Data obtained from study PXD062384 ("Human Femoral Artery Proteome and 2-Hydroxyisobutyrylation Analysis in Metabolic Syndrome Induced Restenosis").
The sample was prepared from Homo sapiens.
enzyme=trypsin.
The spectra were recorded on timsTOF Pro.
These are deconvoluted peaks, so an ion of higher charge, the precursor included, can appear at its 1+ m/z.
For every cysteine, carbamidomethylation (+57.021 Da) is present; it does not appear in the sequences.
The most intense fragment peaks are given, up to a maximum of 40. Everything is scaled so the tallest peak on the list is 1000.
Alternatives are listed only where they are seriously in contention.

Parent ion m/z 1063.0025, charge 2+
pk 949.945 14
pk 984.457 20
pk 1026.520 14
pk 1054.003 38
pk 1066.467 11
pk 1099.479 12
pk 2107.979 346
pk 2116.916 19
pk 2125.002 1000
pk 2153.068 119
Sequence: QVKDNENVVN(deam)EYSSELEK
Posterior probability: 60%
Runners-up: none in contention
Identified fragments: 984.457: y8 | 1026.520: b9 | 1054.003: prec-H2O++ | 1099.479: y9 | 2125.002: prec